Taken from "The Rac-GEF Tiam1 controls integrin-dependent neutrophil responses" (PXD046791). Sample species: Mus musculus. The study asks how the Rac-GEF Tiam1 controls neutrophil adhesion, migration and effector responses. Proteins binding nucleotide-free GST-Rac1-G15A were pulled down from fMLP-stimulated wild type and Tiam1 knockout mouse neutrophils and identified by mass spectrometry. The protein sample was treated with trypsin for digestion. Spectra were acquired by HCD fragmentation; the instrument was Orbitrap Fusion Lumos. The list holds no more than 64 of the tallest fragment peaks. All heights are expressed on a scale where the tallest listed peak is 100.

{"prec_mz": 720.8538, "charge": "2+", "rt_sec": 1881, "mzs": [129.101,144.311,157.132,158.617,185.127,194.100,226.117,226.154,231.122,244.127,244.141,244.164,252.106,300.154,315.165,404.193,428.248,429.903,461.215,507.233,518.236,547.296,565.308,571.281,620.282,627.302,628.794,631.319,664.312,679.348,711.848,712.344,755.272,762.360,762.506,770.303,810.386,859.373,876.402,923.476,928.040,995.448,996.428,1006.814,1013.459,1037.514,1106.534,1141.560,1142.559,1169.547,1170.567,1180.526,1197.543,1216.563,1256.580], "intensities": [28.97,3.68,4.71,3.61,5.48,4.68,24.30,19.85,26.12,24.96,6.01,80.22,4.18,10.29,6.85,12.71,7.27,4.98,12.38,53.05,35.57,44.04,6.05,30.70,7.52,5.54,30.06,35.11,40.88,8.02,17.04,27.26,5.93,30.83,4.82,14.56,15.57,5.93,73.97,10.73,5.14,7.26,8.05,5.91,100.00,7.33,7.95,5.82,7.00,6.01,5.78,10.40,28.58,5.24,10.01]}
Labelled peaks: y2+ +PK = 244.164; y3+ +C[Carbamidomethyl] = 404.193; y4+ +G = 461.215; y5+ +G = 518.236; y6+ +L = 631.319; y7+ +M = 762.360; y8+ +N = 876.402; y9+ +H = 1013.459; y9++ = 507.233; y10+ +K = 1141.560; y10++ = 571.281; y11+ +D = 1256.580; y11++ = 628.794; y12++ +A = 664.312; b2+ +IA = 185.127; b3+ +D = 300.154; b4+ +K = 428.248; b5+ +H = 565.308; b6+ +N = 679.348; b7+ +M = 810.386; b8+ +L = 923.476; b10+ +GG = 1037.514; b11+ +C[Carbamidomethyl] = 1197.543; y1-H2O+ = 129.101; y2-H2O+ = 226.154; y8-NH3+ = 859.373; y9-NH3+ = 996.428; y11-NH3++ = 620.282; b5-H2O+ = 547.296; b11-NH3+ = 1180.526; a2+ = 157.132; a11+ = 1169.547; parent-H2O++ = 711.848; parent-NH3++ = 712.344; int. DK = 244.127; int. HN = 252.106; int. ADK = 315.165; y10+ isotope = 1142.559
Possible peptides:
#1 IADKHNMLGGC[Carbamidomethyl]PK, probability 0.99
Mods: carbamidomethylation on C11 | Calculated monoisotopic mass: 1439.7013 Da | Precursor mass error: -5.8 ppm | Backbone bonds with an ion: 11 of 12 | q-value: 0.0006 | Source protein: Glutathione S-transferase class-mu 26 kDa isozyme (P08515) | Protein positions: 75-87 | Taxon: Schistosoma japonicum | Precursor neutral mass: 1439.693 Da | Specificity: one end was not made by the enzyme